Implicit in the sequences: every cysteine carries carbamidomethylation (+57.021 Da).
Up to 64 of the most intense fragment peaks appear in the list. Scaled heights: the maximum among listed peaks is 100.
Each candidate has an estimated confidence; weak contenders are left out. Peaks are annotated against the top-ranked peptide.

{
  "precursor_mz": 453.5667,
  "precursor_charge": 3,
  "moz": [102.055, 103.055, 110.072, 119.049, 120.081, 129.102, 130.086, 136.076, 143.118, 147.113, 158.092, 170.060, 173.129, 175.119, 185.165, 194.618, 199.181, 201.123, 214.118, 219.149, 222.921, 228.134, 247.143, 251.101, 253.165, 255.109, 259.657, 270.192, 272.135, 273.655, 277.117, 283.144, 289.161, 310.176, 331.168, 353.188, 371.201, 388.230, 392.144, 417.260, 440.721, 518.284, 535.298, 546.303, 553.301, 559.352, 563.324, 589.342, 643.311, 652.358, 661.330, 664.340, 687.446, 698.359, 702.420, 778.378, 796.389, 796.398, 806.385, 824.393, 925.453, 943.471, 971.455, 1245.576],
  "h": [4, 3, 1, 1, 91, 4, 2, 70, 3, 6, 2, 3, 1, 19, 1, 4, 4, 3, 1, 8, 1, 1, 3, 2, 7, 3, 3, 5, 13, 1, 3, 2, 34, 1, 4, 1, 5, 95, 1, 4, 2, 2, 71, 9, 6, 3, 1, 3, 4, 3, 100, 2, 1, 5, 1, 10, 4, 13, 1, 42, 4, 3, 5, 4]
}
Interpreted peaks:
m/z 102.06: imm E
m/z 120.08: imm F
m/z 136.08: imm Y
m/z 158.09: y_1-NH3
m/z 175.12: y_1
m/z 194.62: y_3++
m/z 214.12: internal VN
m/z 219.15: internal FV-CO
m/z 247.14: internal FV
m/z 253.17: b_2-NH3
m/z 270.19: b_2
m/z 272.14: y_2-NH3
m/z 273.66: b_4++
m/z 277.12: internal FE
m/z 289.16: y_2
m/z 331.17: b_5++
m/z 371.20: y_3-NH3
m/z 388.23: y_3
m/z 392.14: internal FED
m/z 417.26: b_3
m/z 535.30: y_4
m/z 546.30: b_4
m/z 661.33: b_5
m/z 698.36: y_5
m/z 796.40: a_6
m/z 806.39: b_6-H2O
m/z 824.39: b_6
m/z 943.47: a_7
m/z 971.46: b_7
Putative peptide: LRFEDYFVNR (confidence 99%)
Modified residues: none | Chemical formula: C63H91N17O17 | Calculated mass: 1357.6779 Da | Share of listed intensity explained: 87% | Backbone bonds with an ion: 8 of 9 | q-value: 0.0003 | Neutral mass: 1357.678 Da

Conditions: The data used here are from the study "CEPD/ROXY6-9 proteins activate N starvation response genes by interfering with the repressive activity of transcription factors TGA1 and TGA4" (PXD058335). Sample species: Arabidopsis thaliana. The digesting enzyme was trypsin. Which instrument? Q Exactive HF. The software merged each recognised isotope cluster into one peak at charge 1.